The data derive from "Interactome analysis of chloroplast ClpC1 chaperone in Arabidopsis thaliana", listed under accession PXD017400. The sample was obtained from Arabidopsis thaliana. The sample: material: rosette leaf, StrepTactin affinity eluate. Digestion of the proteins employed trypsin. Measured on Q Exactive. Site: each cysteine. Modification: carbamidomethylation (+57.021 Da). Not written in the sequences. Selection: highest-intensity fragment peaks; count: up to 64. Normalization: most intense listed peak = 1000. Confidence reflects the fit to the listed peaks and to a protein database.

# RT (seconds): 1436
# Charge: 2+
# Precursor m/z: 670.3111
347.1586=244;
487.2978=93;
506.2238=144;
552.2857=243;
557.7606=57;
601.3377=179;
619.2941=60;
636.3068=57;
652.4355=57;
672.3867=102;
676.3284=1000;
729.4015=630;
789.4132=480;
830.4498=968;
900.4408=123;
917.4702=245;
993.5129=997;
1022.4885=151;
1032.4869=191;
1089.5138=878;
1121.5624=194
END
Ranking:
  SYGDQIGIDSER [very high]
Modifications: none | Chemical formula: C55H86N16O23 | Monoisotopic mass: 1338.6052 Da | Intensity explained: 44% | Precursor neutral mass: 1338.608 Da | Order taken from the database: S1-Y2, D9-R12
Ions assigned:
m/z 506.22: y4
m/z 619.29: y5
m/z 676.33: y6
m/z 789.41: y7
m/z 917.47: y8
m/z 1032.49: y9
m/z 1089.51: y10
m/z 900.44: y8-NH3
Likely co-fragmented peptide: FAQYTGANAIAGR [z=2] - y5 487.30, y8 729.40, y9 830.45, y10 993.51